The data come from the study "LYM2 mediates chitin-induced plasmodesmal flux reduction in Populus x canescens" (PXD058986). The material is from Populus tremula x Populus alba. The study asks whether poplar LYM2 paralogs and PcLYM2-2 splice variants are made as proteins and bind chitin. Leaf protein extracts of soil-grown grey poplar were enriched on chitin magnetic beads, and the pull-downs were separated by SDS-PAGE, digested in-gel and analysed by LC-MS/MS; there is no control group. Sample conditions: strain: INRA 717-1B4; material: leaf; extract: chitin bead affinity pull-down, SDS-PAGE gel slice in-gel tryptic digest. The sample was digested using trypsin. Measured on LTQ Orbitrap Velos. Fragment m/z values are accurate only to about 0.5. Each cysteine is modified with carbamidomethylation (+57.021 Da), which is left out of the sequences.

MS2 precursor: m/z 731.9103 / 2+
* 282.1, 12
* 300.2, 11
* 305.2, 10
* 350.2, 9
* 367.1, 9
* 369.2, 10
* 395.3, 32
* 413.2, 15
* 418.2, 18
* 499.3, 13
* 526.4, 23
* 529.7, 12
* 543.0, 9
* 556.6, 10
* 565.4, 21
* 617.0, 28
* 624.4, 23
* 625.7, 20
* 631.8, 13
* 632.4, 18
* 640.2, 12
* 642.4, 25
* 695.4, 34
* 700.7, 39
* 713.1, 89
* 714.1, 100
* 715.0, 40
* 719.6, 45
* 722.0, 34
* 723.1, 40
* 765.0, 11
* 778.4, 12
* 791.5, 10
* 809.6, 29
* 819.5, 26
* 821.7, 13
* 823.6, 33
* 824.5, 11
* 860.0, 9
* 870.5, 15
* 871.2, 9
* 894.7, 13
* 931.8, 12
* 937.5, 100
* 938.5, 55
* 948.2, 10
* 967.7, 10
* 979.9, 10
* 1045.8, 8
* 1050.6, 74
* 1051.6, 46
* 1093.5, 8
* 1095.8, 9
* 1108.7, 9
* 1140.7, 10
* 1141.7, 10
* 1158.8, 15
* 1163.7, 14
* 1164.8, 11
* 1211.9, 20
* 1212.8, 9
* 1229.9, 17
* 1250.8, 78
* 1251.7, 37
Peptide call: VLSILNEEFLASK
Probability correct: 0.99
Competing matches: n/a
Mods: none; Chemical formula: C67H111N15O21; Monoisotopic mass: 1461.8079 Da; Mass error: -1.3 ppm; Matched intensity: 43%; Cleavages seen: 9 of 12; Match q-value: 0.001; Precursor neutral mass: 1461.806 Da
Assignments: 300.2 b3+, 305.2 y3+, 395.3 b4-H2O+, 418.2 y4+, 526.4 b5+, 565.4 y5+, 723.1 prec-H2O++, 823.6 y7+, 824.5 y7+ isotope, 937.5 y8+, 938.5 y8+ isotope, 1050.6 y9+, 1051.6 y9+ isotope, 1140.7 b10-H2O+, 1141.7 b10-NH3+, 1158.8 b10+, 1163.7 y10+, 1164.8 y10+ isotope, 1229.9 b11+, 1250.8 y11+, 1251.7 y11+ isotope